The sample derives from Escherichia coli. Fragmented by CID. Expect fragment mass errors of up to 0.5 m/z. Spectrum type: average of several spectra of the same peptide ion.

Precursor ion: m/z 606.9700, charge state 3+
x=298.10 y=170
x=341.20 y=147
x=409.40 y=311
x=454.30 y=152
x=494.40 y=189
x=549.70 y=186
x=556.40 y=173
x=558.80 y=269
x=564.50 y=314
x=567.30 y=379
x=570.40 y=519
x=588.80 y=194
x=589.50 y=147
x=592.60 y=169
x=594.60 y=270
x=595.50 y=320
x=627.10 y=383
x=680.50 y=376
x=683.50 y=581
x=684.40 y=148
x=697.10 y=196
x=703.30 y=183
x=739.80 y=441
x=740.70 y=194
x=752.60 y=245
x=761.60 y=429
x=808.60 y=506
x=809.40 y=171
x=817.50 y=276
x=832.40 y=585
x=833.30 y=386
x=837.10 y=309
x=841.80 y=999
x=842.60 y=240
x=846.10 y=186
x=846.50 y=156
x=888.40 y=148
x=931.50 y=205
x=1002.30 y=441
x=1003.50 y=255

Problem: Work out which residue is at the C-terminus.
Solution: K = lysine.

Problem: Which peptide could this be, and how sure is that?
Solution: {"HC[Carbamidomethyl]EFEEVAHLLIHGK": 0.99}

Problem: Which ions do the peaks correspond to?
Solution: 298.10 = b2 | 341.20 = y3 | 409.40 = y7 2+ | 454.30 = y4 | 494.40 = y9 2+ | 558.80 = y10 2+ | 567.30 = y5 | 570.40 = b9 2+ | 627.10 = b10 2+ | 680.50 = y6 | 683.50 = b11 2+ | 697.10 = y12 2+ | 703.30 = b5 | 739.80 = b12 2+ | 752.60 = y13-H2O 2+ | 761.60 = y13 2+ | 808.60 = b13 2+ | 817.50 = y7 | 832.40 = b6 | 833.30 = b6 M+1 | 837.10 = b14 2+ | 841.80 = y14 2+ | 888.40 = y8 | 931.50 = b7 | 1002.30 = b8

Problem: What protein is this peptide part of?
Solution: 2-methylcitrate synthase (prpC, P31660), residues 55 to 69.

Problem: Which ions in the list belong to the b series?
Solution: b2, b5, b6, b7, b8, b9, b10, b11, b12, b13 and b14.

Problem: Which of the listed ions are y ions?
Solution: y3, y4, y5, y6, y7, y8, y9, y10, y12, y13 and y14.

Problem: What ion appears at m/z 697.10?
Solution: m/z 697.10 is y12 2+: the last 12 residues (FEEVAHLLIHGK), charge 2+.